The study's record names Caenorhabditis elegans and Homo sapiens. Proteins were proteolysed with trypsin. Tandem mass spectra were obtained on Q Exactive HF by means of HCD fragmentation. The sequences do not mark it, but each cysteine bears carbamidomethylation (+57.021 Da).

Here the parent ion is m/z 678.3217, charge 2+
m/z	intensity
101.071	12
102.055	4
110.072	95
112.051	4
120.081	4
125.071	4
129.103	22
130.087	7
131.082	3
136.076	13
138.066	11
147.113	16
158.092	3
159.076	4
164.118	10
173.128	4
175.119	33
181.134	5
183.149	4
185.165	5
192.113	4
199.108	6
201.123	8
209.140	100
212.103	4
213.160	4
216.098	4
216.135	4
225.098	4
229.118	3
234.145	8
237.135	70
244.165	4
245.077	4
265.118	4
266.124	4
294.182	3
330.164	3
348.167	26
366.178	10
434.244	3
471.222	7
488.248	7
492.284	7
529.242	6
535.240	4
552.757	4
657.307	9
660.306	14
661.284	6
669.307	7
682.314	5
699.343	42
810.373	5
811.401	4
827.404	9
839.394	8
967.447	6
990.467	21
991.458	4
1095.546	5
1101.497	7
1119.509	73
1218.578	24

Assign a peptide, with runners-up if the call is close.
* HVEYQPNPSER - firm

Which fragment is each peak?
imm(Q) (101.071); imm(E) (102.055); imm(H) (110.072); imm(Y) (136.076); y1-NH3 (158.092); y1 (175.119); int(VE-CO) (201.123); a2 (209.140); int(PN) (212.103); int(VE) (229.118); b2 (237.135); b3-H2O (348.167); b3 (366.178); y4-NH3 (471.222); y4 (488.248); b4 (529.242); b5 (657.307); y6-NH3 (682.314); y6 (699.343); y7-NH3 (810.373); y7 (827.404); y8 (990.467); y9-H2O (1101.497); y9 (1119.509); y10 (1218.578)

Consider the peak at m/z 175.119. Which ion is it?
m/z 175.119: y1, the last residue (R), charge 1+.

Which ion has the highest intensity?
The ion at m/z 209.140 is a2, corresponding to the first 2 residues (HV), charge 1+, minus CO.

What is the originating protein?
Receptor tyrosine-protein kinase let-23 (let-23, P24348, Caenorhabditis elegans), residues 719 to 729.